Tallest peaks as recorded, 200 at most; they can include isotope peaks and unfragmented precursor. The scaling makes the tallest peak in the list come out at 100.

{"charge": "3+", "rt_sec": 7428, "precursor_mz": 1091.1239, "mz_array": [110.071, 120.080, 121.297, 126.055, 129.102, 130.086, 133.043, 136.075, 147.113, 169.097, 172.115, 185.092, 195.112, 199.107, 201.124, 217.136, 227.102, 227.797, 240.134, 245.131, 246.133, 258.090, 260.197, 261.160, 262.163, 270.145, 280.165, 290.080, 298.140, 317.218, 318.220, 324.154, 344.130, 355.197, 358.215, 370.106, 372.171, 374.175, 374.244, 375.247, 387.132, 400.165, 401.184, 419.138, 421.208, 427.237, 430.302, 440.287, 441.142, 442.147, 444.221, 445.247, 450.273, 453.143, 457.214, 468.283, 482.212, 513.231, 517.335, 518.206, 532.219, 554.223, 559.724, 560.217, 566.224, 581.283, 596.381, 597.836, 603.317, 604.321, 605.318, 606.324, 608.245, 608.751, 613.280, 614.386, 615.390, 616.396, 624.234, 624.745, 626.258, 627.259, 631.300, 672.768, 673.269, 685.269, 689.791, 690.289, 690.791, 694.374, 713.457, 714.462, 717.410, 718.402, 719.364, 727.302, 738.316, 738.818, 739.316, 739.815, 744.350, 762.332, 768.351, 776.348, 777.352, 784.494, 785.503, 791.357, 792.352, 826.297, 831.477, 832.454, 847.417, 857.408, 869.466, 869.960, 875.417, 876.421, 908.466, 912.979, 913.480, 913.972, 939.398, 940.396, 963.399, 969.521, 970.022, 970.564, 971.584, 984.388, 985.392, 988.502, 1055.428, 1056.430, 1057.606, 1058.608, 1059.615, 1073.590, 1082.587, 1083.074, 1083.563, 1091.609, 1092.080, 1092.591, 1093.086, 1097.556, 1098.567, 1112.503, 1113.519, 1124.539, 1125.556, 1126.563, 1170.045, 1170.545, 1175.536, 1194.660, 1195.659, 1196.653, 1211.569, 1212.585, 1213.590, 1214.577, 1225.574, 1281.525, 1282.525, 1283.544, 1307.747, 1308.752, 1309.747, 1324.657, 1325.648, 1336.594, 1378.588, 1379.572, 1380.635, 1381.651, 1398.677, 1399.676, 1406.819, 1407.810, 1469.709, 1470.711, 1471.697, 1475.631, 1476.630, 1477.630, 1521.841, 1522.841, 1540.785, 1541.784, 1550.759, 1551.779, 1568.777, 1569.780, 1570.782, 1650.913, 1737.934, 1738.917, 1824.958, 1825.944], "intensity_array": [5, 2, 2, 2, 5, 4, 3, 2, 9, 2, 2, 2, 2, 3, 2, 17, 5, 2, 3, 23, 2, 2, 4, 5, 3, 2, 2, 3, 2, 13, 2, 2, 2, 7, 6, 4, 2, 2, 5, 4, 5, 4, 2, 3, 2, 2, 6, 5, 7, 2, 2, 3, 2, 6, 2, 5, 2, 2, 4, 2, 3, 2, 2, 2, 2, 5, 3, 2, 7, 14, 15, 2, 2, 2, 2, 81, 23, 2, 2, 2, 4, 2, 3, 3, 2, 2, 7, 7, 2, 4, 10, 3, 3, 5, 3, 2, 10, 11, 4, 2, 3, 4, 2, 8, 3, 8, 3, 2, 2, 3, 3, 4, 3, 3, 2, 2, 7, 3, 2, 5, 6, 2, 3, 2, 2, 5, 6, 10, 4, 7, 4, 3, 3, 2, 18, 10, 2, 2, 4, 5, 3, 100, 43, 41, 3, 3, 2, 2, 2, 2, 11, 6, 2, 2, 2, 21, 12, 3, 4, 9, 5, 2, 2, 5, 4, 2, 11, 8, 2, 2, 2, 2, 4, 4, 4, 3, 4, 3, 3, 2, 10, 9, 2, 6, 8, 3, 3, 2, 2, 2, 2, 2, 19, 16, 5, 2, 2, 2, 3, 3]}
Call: C[+57.0215]EYLMELMTPAAC[+57.0215]PEPPPEAPSDGDHDEL (prob. 0.90)
Molecular formula: C138H207N33O51S4 | Monoisotopic mass: 3270.3502 Da | Explained intensity: 11% | Bond coverage: 12 of 28 | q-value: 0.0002 | Species: Mus musculus | Stretches of unproven order: C1-E2, M5-E6, M8-E15, P18-E19, P21-D23, G24-D25, H26-L29
Matched peaks: 110.071 = immonium H, 133.043 = a1, 136.075 = immonium Y, 290.080 = b2, 453.143 = b3, 513.231 = y4, 566.224 = b4, 685.269 = y6, 689.791 = y13++, 690.289 = y13++ iso1, 690.791 = y13++ iso2, 738.316 = y14++, 738.818 = y14++ iso1, 739.316 = y14++ iso2, 739.815 = y14++ iso3, 826.297 = b6, 939.398 = b7, 940.396 = b7 iso1, 984.388 = y9, 985.392 = y9 iso1, 1055.428 = y10, 1056.430 = y10 iso1, 1281.525 = y12, 1282.525 = y12 iso1, 1378.588 = y13, 1475.631 = y14, 1476.630 = y14 iso1, 1477.630 = y14 iso2
Probably mixed in: MLISSEDVLHSWAVPSLGLK (2+, m/z 1091.58): 147.113 = y1, 245.131 = b2, 260.197 = y2, 317.218 = y3, 358.215 = b3, 430.302 = y4, 445.247 = b4, 517.335 = y5, 614.386 = y6, 713.457 = y7, 776.348 = b7, 784.494 = y8, 875.417 = b8, 988.502 = b9, 1057.606 = y10, 1125.556 = b10, 1194.660 = y11, 1212.585 = b11, 1307.747 = y12, 1398.677 = b12, 1406.819 = y13, 1469.709 = b13, 1521.841 = y14, 1568.777 = b14, 1824.958 = y17

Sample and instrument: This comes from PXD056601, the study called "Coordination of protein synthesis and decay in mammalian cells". The sample was prepared from Mus musculus. Digestion of the proteins employed trypsin. Acquisition: HCD on Orbitrap Exploris 480.